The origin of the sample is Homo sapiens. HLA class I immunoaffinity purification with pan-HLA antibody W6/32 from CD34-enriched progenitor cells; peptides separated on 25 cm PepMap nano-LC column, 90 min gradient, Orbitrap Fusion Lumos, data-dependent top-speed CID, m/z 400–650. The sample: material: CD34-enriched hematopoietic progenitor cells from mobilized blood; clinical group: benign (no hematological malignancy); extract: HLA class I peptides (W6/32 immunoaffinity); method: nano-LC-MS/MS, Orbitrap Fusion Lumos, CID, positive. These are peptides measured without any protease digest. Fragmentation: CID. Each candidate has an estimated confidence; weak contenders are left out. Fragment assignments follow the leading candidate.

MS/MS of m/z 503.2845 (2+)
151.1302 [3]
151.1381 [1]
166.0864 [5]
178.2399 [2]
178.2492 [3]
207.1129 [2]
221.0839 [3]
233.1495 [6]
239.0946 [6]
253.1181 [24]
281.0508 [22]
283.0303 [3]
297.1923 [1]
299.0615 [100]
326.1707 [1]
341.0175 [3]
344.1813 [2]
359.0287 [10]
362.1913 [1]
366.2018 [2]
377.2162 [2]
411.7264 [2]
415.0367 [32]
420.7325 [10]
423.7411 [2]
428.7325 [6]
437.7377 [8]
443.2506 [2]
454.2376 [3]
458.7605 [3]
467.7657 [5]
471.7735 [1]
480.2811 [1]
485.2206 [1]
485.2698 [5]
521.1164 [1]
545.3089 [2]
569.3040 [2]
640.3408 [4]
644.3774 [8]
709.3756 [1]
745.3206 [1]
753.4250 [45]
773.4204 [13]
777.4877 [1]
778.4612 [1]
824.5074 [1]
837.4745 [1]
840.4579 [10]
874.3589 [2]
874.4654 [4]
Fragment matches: 233.1495 y2 | 362.1913 y3 | 709.3756 y6 | 837.4745 y7 | 467.7657 y8(2+) | 297.1923 b3 | 545.3089 b5 | 644.3774 b6 | 773.4204 b7 | 874.4654 b8 | 437.7377 b8(2+) | 344.1813 y3-H2O | 443.2506 y4-H2O | 458.7605 y8-H2O(2+) | 428.7325 b8-H2O(2+)
Best candidate: APKFTVETL (confidence 99%)
Backbone bonds with an ion: 7 of 8 | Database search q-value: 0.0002 | Protein match: Ankyrin repeat- and BTB/POZ domain-containing protein 3 (ABTB3, A6QL63) | Protein positions: 343-351 | Precursor neutral mass: 1004.554 Da | Residues whose order the peaks leave open: F4-T5